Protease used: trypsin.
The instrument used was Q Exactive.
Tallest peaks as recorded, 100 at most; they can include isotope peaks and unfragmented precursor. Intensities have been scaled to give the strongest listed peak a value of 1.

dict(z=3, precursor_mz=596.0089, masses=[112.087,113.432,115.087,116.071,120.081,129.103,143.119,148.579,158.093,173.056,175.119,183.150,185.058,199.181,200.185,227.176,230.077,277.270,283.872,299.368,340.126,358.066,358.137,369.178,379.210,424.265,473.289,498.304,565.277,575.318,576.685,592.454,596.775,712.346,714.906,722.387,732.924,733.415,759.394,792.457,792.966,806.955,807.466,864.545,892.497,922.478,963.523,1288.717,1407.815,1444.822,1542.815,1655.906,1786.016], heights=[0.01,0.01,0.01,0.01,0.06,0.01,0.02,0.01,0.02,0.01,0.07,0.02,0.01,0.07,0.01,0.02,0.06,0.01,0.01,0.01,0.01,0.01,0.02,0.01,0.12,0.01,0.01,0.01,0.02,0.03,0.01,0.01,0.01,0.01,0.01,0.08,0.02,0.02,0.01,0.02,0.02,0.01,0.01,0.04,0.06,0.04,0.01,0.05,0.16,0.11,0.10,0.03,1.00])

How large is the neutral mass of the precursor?
Neutral mass: 1785.005 Da; formula: (m/z − 1.00728) × 3.

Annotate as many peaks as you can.
175.119 (y1 +R) | 379.210 (y3 +GF) | 565.277 (y5 +AD) | 712.346 (y6 +F) | 922.478 (y8 +PL) | 1288.717 (y11 +PIR) | 1444.822 (y12 +R) | 227.176 (b2 +LI) | 498.304 (b4 +DR) | 864.545 (b7 +PIR) | 1407.815 (b12) | 732.924 (b13++ +G) | 158.093 (y1-NH3) | 1542.815 (y13-NH3) | 1655.906 (y14-NH3) | 424.265 (b7-NH3++) | 199.181 (a2) | 1786.016 (precursor) | 173.056 (internal DG) | 112.087 (imm R-NH3) | 120.081 (imm F) | 200.185 (a2 M+1)

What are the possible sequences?
LIDRPIRPLFADGFR, 99%

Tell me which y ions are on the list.
y1, y3, y5, y6, y8, y11 and y12.

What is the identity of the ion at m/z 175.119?
That peak, m/z 175.119, is y1: the last residue (R), charge 1+.